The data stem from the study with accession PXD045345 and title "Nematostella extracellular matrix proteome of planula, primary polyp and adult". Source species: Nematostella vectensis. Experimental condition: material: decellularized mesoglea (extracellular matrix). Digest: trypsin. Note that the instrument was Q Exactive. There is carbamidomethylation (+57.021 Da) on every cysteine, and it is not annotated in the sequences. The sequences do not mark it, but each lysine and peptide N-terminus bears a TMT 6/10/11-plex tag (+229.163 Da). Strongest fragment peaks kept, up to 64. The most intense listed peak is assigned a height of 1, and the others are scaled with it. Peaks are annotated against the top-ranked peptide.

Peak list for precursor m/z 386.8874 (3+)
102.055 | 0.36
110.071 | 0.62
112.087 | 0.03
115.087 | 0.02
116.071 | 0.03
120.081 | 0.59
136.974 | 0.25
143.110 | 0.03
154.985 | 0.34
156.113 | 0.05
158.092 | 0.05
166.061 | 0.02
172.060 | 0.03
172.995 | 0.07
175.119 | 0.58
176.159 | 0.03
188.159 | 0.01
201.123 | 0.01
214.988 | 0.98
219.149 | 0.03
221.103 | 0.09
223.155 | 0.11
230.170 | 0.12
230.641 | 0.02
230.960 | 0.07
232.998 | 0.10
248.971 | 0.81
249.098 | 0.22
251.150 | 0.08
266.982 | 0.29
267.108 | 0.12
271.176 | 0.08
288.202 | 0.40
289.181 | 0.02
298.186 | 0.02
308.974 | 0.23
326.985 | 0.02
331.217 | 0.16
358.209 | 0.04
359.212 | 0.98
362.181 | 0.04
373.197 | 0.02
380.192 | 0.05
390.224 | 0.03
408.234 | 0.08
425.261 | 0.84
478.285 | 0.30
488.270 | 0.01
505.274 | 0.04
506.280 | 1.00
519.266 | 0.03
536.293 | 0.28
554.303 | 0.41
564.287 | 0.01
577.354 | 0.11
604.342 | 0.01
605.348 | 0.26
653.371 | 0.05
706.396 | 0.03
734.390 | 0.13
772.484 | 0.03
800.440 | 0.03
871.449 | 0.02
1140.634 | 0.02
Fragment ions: 102.055 = E immonium; 110.071 = H immonium; 112.087 = R-NH3 immonium; 120.081 = F immonium; 158.092 = y(1)-NH3; 175.119 = y(1); 223.155 = internal HI-CO; 230.170 = cleaved tag; 249.098 = internal EH-H2O; 251.150 = internal HI; 267.108 = internal EH; 271.176 = y(2)-NH3; 288.202 = y(2); 331.217 = a(1); 359.212 = b(1); 362.181 = internal EHI-H2O; 380.192 = internal EHI; 408.234 = y(3)-NH3; 425.261 = y(3); 478.285 = a(2); 488.270 = b(2)-H2O; 506.280 = b(2); 536.293 = y(4)-H2O; 554.303 = y(4); 577.354 = a(3); 605.348 = b(3); 653.371 = y(5); 706.396 = a(4); 734.390 = b(4); 800.440 = y(6); 871.449 = b(5)
Rank 1: EFVEHIR (firm)
Matched intensity: 68% | Bond coverage: 6 of 6 | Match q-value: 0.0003 | Measured neutral mass: 1157.640 Da